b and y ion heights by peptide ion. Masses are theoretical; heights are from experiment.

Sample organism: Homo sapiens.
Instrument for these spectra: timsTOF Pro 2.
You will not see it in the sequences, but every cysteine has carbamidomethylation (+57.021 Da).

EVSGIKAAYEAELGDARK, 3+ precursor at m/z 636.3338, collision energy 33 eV
273.653 [30%] [y5^2+]  303.214 [66%] [y2]  330.195 [63%] [y6^2+]  373.172 [13%] [b4]  374.251 [76%] [y3]
546.299 [100%] [y5]  560.288 [71%] [b11^2+]  576.288 [63%] [y10^2+]  611.807 [13%] [y11^2+]  659.383 [13%] [y6]
711.373 [57%] [y13^2+]  756.425 [13%] [b8]  788.426 [17%] [y7]  919.488 [74%] [b9]  988.506 [16%] [y9]
1048.531 [14%] [b10]  1119.568 [30%] [b11]  1151.569 [58%] [y10]  1222.606 [39%] [y11]

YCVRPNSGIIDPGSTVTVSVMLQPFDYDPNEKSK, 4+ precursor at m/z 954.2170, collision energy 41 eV
324.101 [33%] [b2]  362.240 [54%] [y3]  579.271 [30%] [b4]  605.325 [32%] [y5]  638.311 [21%] [b11^2+]
670.312 [74%] [y11^2+]  702.378 [100%] [y6]  934.420 [18%] [b8]  949.454 [24%] [y16^2+]  1047.504 [61%] [b9]
1049.512 [37%] [y18^2+]  1095.495 [17%] [y9]  1099.046 [42%] [y19^2+]  1160.588 [22%] [b10]  1238.122 [46%] [b23^2+]
1270.123 [8%] [y23^2+]  1275.615 [10%] [b11]  1327.636 [9%] [y24^2+]  1339.616 [46%] [y11]

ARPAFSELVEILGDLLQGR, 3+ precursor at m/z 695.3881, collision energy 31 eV
360.199 [88%] [y3]  436.735 [88%] [b8^2+]  486.269 [94%] [b9^2+]  586.367 [18%] [y5]  607.332 [41%] [b11^2+]
663.874 [15%] [b12^2+]  701.394 [36%] [y6]  749.899 [21%] [b14^2+]  758.416 [79%] [y7]  871.500 [48%] [y8]
872.462 [100%] [b8]  1100.573 [17%] [b10]

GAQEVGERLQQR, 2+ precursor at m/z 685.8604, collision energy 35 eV
431.236 [45%] [y3]  485.235 [100%] [b5]  542.257 [33%] [b6]  544.320 [63%] [y4]  829.464 [32%] [y6]
940.485 [49%] [b9]  1068.543 [14%] [b10]  1196.602 [29%] [b11]

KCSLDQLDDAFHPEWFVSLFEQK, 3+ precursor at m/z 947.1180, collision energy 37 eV
289.133 [85%] [b2]  376.165 [27%] [b3]  404.214 [12%] [y3]  489.249 [100%] [b4]  551.282 [12%] [y4]
604.276 [43%] [b5]  664.366 [73%] [y5]  705.359 [81%] [y11^2+]  715.822 [42%] [b12^2+]  732.334 [12%] [b6]
751.398 [12%] [y6]  764.348 [27%] [b13^2+]  773.888 [33%] [y12^2+]  845.419 [36%] [b7]  882.941 [43%] [y14^2+]
921.909 [33%] [b15^2+]  940.454 [14%] [y15^2+]  960.445 [15%] [b8]  995.444 [14%] [b16^2+]  997.535 [67%] [y8]
997.968 [55%] [y16^2+]  1054.510 [42%] [y17^2+]  1075.472 [12%] [b9]  1088.494 [12%] [b18^2+]  1118.539 [45%] [y18^2+]
1176.053 [58%] [y19^2+]  1183.615 [26%] [y9]  1218.570 [14%] [b20^2+]  1232.595 [67%] [y20^2+]  1276.111 [38%] [y21^2+]
1283.091 [60%] [b21^2+]  1293.578 [28%] [b11]  1347.121 [13%] [b22^2+]  1356.126 [52%] [y22^2+]  1409.710 [57%] [y11]
1430.637 [13%] [b12]

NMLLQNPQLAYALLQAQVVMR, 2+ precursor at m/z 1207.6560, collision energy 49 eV
306.159 [18%] [y2]  359.175 [52%] [b3]  405.228 [18%] [y3]  472.259 [68%] [b4]  600.317 [39%] [b5]
632.355 [93%] [y5]  703.392 [41%] [y6]  714.360 [55%] [b6]  831.451 [43%] [y7]  944.535 [41%] [y8]
1052.556 [18%] [b9]  1057.619 [43%] [y9]  1123.593 [100%] [b10]  1128.656 [18%] [y10]  1291.719 [21%] [y11]
1362.756 [21%] [y12]  1475.840 [43%] [y13]

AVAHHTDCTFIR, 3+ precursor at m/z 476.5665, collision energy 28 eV
288.203 [34%] [y2]  435.271 [39%] [y3]  516.268 [42%] [b5]  525.245 [86%] [y8^2+]  536.319 [100%] [y4]
593.775 [32%] [y9^2+]  696.350 [34%] [y5]  811.377 [61%] [y6]  912.424 [35%] [y7]  1049.483 [62%] [y8]

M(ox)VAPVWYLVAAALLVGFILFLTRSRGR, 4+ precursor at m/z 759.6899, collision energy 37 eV
247.111 [13%] [b2]  318.148 [35%] [b3]  631.375 [60%] [y5]  700.349 [30%] [b6]  711.920 [15%] [y12^2+]
761.454 [54%] [y13^2+]  817.996 [100%] [y14^2+]  874.538 [58%] [y15^2+]  910.057 [14%] [y16^2+]  945.575 [14%] [y17^2+]
976.496 [17%] [b8]  981.094 [63%] [y18^2+]  1030.628 [27%] [y19^2+]  1087.170 [14%] [y20^2+]  1105.659 [14%] [y9]
1168.702 [56%] [y21^2+]  1261.742 [31%] [y22^2+]

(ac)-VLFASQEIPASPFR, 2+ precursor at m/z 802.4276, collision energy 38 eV
419.240 [49%] [y3]  506.272 [8%] [y4]  577.309 [33%] [y5]  674.362 [100%] [y6]  787.446 [39%] [y7]
916.489 [8%] [y8]  1044.547 [7%] [y9]  1131.579 [41%] [y10]  1202.616 [7%] [y11]  1349.685 [42%] [y12]

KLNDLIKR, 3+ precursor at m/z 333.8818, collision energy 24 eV
175.119 [100%] [y1]  303.214 [95%] [y2]  416.298 [96%] [y3]  471.256 [32%] [b4]  529.382 [58%] [y4]
644.409 [97%] [y5]  758.452 [14%] [y6]